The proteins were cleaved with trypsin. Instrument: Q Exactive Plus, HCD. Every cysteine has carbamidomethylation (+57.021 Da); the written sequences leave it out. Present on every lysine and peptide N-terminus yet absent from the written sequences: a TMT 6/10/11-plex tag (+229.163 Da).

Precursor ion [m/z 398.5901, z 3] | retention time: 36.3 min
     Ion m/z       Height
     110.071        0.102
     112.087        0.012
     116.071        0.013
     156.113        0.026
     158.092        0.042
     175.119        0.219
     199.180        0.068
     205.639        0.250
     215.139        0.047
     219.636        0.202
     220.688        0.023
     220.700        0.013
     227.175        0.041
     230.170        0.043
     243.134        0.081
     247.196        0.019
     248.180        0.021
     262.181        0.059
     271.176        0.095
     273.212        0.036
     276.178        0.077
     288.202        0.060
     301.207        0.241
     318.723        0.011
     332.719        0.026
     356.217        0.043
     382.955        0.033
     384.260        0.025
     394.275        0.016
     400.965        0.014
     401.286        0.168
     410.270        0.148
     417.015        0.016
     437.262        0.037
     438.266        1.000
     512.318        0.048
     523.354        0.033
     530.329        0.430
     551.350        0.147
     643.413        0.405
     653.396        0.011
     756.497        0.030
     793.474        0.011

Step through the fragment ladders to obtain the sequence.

Neutral mass 1192.748 Da (precursor m/z 398.5901, 3+).

y ladder as read from the C-terminus, with water plus a proton (19.018) as the base:
y1 175.119: +156.101 = R
y2 288.202: +113.083 = L/I
y3 401.286: +113.084 = L/I
y4 530.329: +129.043 = E
y5 643.413: +113.084 = L/I
y6 756.497: +113.084 = L/I
From the end of the y ladder to the whole peptide (MH+): 437.26 = possibly A + H, after taking off the terminal +229.16 (order not shown)

b ions read from the N-terminal end; the starting point is a proton (1.007):
b1 301.207: +300.200 = A with the terminal +229.16
b2 438.266: +137.059 = H
b3 551.350: +113.084 = L/I
b5 793.474: +242.124 = possibly E + L/I (order not shown)
How far from the last b ion to MH+ minus water? 382.27 = a stretch that the mass alone does not identify

The peptide assignment is AHILEILR, for which the calculated mass is 1192.749 Da. Caveat: nothing in these steps tells L from I.

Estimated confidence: high
Explained peaks: immonium H = 110.071, immonium R-NH3 = 112.087, y1-NH3 = 158.092, y1 = 175.119, int(IL-CO) = 199.180, int(LE-CO) = 215.139, b2++ = 219.636, int(IL) = 227.175, whole tag = 230.170, int(LE) = 243.134, y2-NH3 = 271.176, a1 = 273.212, b3++ = 276.178, y2 = 288.202, b1 = 301.207, b4++ = 332.719, int(ILE) = 356.217, y3-NH3 = 384.260, y3 = 401.286, a2 = 410.270, b2 = 438.266, y4-H2O = 512.318, a3 = 523.354, y4 = 530.329, b3 = 551.350, y5 = 643.413, y6 = 756.497, b5 = 793.474